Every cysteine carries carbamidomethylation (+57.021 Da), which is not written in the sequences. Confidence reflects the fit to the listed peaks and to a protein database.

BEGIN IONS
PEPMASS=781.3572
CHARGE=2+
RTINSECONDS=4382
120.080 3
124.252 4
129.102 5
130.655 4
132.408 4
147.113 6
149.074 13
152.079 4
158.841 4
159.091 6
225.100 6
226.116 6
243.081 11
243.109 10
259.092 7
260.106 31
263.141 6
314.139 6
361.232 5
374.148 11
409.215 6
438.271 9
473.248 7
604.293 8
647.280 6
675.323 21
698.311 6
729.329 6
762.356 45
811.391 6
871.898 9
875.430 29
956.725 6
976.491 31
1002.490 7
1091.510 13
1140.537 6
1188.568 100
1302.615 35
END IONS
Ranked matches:
1. MQNPDTLSAMSNPR: confident, 99%
Calculated monoisotopic mass: 1560.7025 Da; Error: -1.7 ppm; Explained intensity: 70%; Cleavages seen: 9 of 13; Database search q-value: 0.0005; Observed mass: 1560.700 Da; Specificity: one end was not made by the enzyme
Labelled peaks: 473.248 = y4 | 604.293 = y5 | 675.323 = y6 | 762.356 = y7 | 875.430 = y8 | 976.491 = y9 | 1091.510 = y10 | 1188.568 = y11 | 1302.615 = y12 | 260.106 = b2 | 374.148 = b3 | 243.081 = b2-NH3 | 243.109 = int(QN)

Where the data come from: Taxonomy: Homo sapiens. HEK293T lysates immunoprecipitated with anti-FLAG M2 magnetic beads; on-bead reduction, chloroacetamide alkylation and trypsin digestion; C18 desalting; nano-LC on a 50 cm PepMap C18 column over 180 min; Orbitrap Fusion, data-dependent CID, Top speed. Experimental condition: strain: HEK293T; material: cells; genotype: 3x-FLAG-viperin overexpression; treatment: anti-FLAG pull-down; extract: anti-FLAG immunoprecipitation. The protease used was trypsin. The fragmentation method was HCD, and the measurements were made on Orbitrap Fusion.